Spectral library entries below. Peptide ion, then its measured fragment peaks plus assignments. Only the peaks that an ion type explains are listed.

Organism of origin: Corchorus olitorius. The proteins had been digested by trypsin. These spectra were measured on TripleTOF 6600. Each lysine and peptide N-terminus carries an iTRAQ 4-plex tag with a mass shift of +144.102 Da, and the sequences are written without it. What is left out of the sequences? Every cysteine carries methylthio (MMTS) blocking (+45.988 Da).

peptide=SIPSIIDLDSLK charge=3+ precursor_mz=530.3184
> 345.2265 (100%) <b2>
> 511.2999 (86%) <b4-H2O>
> 291.2176 (74%) <y1>
> 491.3393 (68%) <y3>
> 606.3570 (64%) <y4>
> 201.1248 (51%) <SI internal>
> 404.2999 (47%) <y2>
> 624.3878 (39%) <b5-H2O>
> 145.1083 (38%) <tag ion>
> 204.1463 (17%) <a1>
> 317.2331 (13%) <a2>
> 834.4841 (13%) <y6>
> 870.5163 (13%) <b7>
> 701.4258 (9%) <y5-H2O>
> 755.4658 (9%) <b6>
> 1185.6525 (4%) <b10>
Confidence in the match: secure

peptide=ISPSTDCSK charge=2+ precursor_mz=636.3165
> 927.4120 (100%) <y7>
> 145.1090 (90%) <tag ion>
> 830.3475 (40%) <y6>
> 527.2432 (40%) <y3>
> 743.3228 (40%) <y5>
> 909.3943 (30%) <y7-H2O>
> 378.2520 (30%) <y2>
> 258.1952 (20%) <b1>
> 291.2121 (20%) <y1>
> 642.2679 (20%) <y4>
> 1014.4498 (20%) <y8>
Confidence in the match: secure

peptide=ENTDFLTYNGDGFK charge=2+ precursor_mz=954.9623
> 604.2724 (100%) <b4>
> 495.3057 (98%) <y3>
> 667.3428 (62%) <y5>
> 291.2143 (55%) <y1>
> 145.1092 (39%) <tag ion>
> 751.3414 (33%) <b5>
> 274.1562 (27%) <b1>
> 438.2785 (22%) <y2>
> 586.2507 (11%) <b4-H2O>
> 864.4387 (11%) <b6>
Confidence in the match: secure

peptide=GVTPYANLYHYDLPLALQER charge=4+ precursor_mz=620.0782
> 616.3436 (100%) <y5>
> 402.2462 (64%) <b3>
> 729.4237 (50%) <y6>
> 1123.5872 (50%) <b9>
> 847.4449 (43%) <b7>
> 136.0782 (43%) <immonium Y>
> 960.5130 (36%) <b8>
> 304.1587 (36%) <y2>
> 416.1535 (36%) <HYD internal>
> 826.4628 (29%) <y7>
> 599.3116 (24%) <y5-NH3>
> 662.3499 (22%) <b5>
> 384.2340 (21%) <b3-H2O>
> 1054.6036 (21%) <y9>
> 733.3905 (15%) <b6>
> 921.5392 (14%) <y8-H2O>
> 922.4901 (14%) <b15-H2O(2+)>
> 942.5032 (14%) <b8-H2O>
Confidence in the match: secure